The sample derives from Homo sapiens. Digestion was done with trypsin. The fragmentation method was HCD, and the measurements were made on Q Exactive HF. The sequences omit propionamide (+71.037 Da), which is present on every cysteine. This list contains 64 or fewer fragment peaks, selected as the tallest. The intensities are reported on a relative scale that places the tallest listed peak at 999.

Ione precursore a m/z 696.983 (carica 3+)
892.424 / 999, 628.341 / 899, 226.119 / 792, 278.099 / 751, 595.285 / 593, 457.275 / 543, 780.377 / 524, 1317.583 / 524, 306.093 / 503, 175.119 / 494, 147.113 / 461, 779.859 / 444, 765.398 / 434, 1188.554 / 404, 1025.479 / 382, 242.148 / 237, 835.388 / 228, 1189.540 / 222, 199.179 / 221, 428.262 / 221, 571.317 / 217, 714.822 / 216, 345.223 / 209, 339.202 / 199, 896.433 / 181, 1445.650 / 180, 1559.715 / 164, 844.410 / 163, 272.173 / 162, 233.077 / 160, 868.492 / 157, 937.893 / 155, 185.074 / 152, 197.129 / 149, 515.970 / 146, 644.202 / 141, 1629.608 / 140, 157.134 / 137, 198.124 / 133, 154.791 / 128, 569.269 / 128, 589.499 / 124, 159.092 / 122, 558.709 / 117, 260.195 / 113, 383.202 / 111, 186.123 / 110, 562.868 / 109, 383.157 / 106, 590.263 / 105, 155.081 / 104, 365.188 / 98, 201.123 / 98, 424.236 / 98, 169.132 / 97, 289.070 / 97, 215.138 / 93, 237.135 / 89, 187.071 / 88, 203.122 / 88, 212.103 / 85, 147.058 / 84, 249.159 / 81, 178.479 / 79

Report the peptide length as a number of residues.
17 residues.

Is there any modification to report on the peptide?
Yes. On the peptide: deamidation on Q7.

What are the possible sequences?
MCPQLQQ(+0.98)YEMHGPEGLR 90%; alternatively MCPQLQ(+0.98)QYEMHGPEGLR 5%
The peaks do not settle the modification site.

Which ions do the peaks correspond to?
175.119	y1
345.223	y3
571.317	y5
628.341	y6
765.398	y7
383.202	y7(2+)
896.433	y8
1025.479	y9
1188.554	y10
1317.583	y11
1445.650	y12
779.859	y13(2+)
892.424	y15(2+)
595.285	y15(3+)
306.093	b2
835.388	y14-NH3(2+)
278.099	a2
155.081	int(GP)
187.071	int(EG)
198.124	int(PQ-CO)
226.119	int(PQ)
242.148	int(QL)
339.202	int(PQL)